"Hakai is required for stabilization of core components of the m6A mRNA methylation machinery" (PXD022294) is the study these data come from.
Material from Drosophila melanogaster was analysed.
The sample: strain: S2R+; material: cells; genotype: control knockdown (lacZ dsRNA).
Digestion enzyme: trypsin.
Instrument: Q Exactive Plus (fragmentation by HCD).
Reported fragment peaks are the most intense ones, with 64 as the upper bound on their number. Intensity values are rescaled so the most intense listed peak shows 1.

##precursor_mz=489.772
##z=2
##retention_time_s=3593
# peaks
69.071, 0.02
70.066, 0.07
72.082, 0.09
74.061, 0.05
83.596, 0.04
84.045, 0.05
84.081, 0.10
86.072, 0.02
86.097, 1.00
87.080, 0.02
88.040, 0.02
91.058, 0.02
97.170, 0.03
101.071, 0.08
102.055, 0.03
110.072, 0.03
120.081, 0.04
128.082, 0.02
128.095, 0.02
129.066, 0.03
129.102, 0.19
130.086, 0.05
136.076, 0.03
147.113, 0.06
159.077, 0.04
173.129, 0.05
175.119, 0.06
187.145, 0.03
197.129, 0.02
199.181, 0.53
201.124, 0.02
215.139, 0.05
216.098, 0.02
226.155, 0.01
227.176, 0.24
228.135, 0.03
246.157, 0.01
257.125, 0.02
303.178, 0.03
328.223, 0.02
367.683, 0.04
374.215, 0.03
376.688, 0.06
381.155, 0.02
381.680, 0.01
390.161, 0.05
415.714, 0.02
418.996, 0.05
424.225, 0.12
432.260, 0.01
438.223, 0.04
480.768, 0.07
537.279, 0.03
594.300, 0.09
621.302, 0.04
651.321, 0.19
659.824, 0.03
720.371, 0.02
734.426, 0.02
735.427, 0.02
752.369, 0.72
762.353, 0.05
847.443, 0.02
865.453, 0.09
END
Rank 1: ILTGGYQAR
Confidence: almost certain, 99%
Could also be: none in contention
Elemental formula: C43H71N13O13; Monoisotopic mass: 977.5294 Da; Bond coverage: 8 of 8; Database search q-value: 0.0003; Measured neutral mass: 977.529 Da
Interpreted peaks: 86.10: L/I immonium, 752.37: y(7), 199.18: a(2), 227.18: b(2), 651.32: y(6), 424.23: y(8)-H2O²⁺, 865.45: y(8), 594.30: y(5), 101.07: Q immonium, 480.77: precursor-H2O²⁺, 376.69: y(7)²⁺, 175.12: y(1), 74.06: T immonium, 84.05: Q-NH3 immonium, 215.14: LT internal, 159.08: TG internal, 367.68: y(7)-H2O²⁺, 136.08: Y immonium, 374.22: y(3), 537.28: y(4), 187.15: LT-CO internal, 328.22: b(3), 216.10: TGG internal, 847.44: y(8)-H2O, 197.13: LT-H2O internal, 246.16: y(2)